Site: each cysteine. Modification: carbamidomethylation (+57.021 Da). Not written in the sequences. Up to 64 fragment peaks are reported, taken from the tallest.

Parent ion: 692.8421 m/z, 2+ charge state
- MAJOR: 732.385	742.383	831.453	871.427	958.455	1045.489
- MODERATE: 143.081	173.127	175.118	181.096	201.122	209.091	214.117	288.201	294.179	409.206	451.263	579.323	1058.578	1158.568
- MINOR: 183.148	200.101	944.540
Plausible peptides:
1. EPISSEYQYLR (confident)
Elemental formula: C62H93N15O21
Mass error: +1.9 ppm
Intensity explained: 63%
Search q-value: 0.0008
Measured neutral mass: 1383.670 Da
Peak annotations:
175.118,y1
288.201,y2
451.263,y3
579.323,y4
742.383,y5
871.427,y6
958.455,y7
1045.489,y8
1158.568,y9
209.091,b2-H2O
409.206,b4-H2O
173.127,internal IS-CO
201.122,internal IS

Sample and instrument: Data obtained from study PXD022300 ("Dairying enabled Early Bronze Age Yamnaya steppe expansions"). Conditions of this sample: organism: Homo sapiens; material: dental calculus (ancient). Peptides were generated by digestion with trypsin. MS instrument: Q Exactive HF.